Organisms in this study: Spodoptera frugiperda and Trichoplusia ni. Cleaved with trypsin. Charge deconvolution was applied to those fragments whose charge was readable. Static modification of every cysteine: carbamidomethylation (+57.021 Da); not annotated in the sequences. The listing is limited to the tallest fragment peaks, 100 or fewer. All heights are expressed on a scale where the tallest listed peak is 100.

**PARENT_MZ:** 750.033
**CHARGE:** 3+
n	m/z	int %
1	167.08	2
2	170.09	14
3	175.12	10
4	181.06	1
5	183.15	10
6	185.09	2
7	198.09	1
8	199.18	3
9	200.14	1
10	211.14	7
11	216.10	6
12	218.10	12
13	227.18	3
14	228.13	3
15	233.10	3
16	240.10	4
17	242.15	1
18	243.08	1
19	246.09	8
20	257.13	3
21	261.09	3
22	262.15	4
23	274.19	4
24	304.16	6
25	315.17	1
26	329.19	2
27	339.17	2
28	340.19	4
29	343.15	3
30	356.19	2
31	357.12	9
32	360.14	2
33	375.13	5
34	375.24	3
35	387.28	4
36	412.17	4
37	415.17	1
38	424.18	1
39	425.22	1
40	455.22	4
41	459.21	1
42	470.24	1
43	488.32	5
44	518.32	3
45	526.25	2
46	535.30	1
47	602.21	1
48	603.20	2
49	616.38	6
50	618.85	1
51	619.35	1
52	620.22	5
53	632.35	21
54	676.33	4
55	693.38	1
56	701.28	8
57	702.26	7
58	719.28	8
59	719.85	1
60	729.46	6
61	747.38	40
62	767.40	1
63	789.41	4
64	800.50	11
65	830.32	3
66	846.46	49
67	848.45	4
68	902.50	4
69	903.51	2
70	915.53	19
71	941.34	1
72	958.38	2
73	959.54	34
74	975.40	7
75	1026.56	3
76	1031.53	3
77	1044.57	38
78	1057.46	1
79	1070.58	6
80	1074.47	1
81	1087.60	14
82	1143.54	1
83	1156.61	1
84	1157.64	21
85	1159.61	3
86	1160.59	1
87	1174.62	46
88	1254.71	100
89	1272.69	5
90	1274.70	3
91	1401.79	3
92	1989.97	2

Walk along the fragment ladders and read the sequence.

The precursor appears at m/z 750.033 with charge 3+; its neutral mass is 2247.077 Da.

y ladder, read from the C-terminal end, beginning with water plus a proton (19.018):
y1 175.12: +156.10 = R
y2 274.19: +99.07 = V
y3 387.28: +113.09 = L/I
y4 518.32: +131.04 = M
y5 632.35: +114.03 = N
y6 747.38: +115.03 = D
y7 846.46: +99.08 = V
y8 959.54: +113.08 = L/I
y9 1087.60: +128.06 = Q
y10 1174.62: +87.02 = S
From the end of the y ladder to the whole peptide (MH+): 1073.46 = an open gap

Stepping through the b ions from the N-terminus, beginning from a proton (1.007):
b2 261.09: +260.08 = a gap that could be E + M
b3 375.13: +114.04 = N
b5 620.22: +245.09 = a gap that could be M + N
b6 719.28: +99.06 = V
b8 975.40: +256.12 = maybe Q + Q
b9 1074.47: +99.07 = V

Reading, N- to C-terminus: [gap 260.08]N[gap 245.09]V[gap 256.12]VSQLVDNMLVR (unresolved stretches are given as masses). L is written for L/I.

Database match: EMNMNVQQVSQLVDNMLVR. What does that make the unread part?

- EM: calculated 260.083, observed 260.08
- MN: calculated 245.083, observed 245.09
- QQ: calculated 256.117, observed 256.12
Its calculated mass is 2247.081 Da, and the precursor gives 2247.077.

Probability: 0.99
Fragment annotation: 175.12 = y(1); 198.09 = internal SQ-H2O; 200.14 = internal VQ-CO; 216.10 = internal SQ; 218.10 = internal MN-CO; 228.13 = internal VQ; 233.10 = a(2); 242.15 = internal QL; 243.08 = b(2)-H2O; 246.09 = internal MN; 257.13 = internal QQ; 261.09 = b(2); 274.19 = y(2); 315.17 = internal QVS; 356.19 = internal VQQ; 357.12 = b(3)-H2O; 375.13 = b(3); 387.28 = y(3); 459.21 = internal NMNV; 470.24 = internal NVQQ; 518.32 = y(4); 535.30 = y(9)-H2O++; 602.21 = b(5)-H2O; 603.20 = b(5)-NH3; 620.22 = b(5); 632.35 = y(5); 701.28 = b(6)-H2O; 702.26 = b(6)-NH3; 719.28 = b(6); 747.38 = y(6); 830.32 = b(7)-NH3; 846.46 = y(7); 958.38 = b(8)-NH3; 959.54 = y(8); 975.40 = b(8); 1057.46 = b(9)-NH3; 1070.58 = y(9)-NH3; 1074.47 = b(9); 1087.60 = y(9); 1156.61 = y(10)-H2O; 1174.62 = y(10)